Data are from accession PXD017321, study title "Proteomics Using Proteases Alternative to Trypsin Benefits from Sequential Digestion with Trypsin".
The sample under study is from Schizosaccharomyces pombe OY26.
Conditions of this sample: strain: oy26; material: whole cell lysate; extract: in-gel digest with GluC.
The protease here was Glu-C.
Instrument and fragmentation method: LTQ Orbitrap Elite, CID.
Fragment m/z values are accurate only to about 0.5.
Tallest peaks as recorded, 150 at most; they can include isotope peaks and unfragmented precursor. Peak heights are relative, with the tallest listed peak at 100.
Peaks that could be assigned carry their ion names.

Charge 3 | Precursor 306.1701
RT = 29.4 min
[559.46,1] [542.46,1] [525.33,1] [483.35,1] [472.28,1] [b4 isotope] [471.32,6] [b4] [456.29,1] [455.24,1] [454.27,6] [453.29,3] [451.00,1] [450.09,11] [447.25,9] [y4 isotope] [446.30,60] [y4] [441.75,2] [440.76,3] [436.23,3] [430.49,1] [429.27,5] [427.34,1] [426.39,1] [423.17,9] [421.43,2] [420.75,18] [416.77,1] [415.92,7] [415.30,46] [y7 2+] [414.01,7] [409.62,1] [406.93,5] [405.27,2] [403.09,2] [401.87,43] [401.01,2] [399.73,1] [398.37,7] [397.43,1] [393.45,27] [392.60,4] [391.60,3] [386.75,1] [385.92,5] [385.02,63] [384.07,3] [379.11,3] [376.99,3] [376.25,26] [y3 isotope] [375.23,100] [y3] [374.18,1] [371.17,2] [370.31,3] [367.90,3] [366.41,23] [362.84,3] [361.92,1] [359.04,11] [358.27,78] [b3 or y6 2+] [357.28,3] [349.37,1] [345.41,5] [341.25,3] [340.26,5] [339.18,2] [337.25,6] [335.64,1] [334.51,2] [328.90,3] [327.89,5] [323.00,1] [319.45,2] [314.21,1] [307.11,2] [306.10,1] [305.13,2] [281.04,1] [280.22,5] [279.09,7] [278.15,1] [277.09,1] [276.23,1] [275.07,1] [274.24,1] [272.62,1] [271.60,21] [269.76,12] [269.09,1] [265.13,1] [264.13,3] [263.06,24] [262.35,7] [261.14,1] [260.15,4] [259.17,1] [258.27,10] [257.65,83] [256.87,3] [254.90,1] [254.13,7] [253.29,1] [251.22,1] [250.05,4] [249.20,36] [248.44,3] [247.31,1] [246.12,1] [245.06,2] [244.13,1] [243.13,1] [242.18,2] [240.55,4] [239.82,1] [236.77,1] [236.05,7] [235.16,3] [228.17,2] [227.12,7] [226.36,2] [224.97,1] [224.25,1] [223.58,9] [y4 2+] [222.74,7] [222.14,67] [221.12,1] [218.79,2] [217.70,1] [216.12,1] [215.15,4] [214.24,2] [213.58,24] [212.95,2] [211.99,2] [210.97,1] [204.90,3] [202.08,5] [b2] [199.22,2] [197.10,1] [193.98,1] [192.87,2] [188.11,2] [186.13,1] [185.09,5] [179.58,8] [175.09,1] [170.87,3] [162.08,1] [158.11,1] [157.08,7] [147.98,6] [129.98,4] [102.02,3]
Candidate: SNRLAARE [almost certain]
Chemical formula: C36H65N15O13
Theoretical neutral mass: 915.4886 Da
Cleavages seen: 4 of 7
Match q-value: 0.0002
Protein: Large ribosomal subunit protein uL29 (rpl35, O74904)
Location: 63-70
Species: Schizosaccharomyces pombe
Observed mass: 915.488 Da
Order taken from the database: R3-L4, A6-E8